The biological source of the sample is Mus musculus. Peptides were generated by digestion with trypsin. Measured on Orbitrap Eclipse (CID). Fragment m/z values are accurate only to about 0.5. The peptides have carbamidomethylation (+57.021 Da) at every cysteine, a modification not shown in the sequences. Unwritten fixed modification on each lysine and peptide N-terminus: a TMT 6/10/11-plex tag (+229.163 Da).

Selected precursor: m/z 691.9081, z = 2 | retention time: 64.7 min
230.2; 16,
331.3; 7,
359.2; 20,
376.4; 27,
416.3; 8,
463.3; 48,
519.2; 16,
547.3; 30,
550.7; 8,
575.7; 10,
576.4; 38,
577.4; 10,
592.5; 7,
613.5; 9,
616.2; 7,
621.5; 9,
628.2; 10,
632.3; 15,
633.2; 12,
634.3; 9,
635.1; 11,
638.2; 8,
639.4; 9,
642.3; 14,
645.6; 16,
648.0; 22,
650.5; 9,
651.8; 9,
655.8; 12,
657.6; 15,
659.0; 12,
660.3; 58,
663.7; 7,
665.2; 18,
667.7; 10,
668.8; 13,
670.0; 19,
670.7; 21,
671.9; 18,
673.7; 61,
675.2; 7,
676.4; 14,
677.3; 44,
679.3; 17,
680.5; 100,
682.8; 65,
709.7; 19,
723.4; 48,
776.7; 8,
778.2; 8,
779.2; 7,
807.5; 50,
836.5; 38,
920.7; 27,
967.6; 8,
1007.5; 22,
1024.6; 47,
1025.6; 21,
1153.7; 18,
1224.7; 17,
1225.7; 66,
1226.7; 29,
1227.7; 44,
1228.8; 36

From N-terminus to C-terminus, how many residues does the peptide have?
8 residues.

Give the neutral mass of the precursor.
1381.802 Da, the result of (m/z minus 1.00728) times 2.

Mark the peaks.
376.4 -> y1, 463.3 -> y2, 576.4 -> y3, 723.4 -> y4, 836.5 -> y5, 967.6 -> y6, 1024.6 -> y7, 359.2 -> b1, 416.3 -> b2, 547.3 -> b3, 660.3 -> b4, 807.5 -> b5, 920.7 -> b6, 1007.5 -> b7, 331.3 -> a1, 519.2 -> a3, 682.8 -> precursor-H2O++, 577.4 -> y3 13C, 1025.6 -> y7 13C

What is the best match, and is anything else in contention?
EGMLFISK
Est. probability: 0.99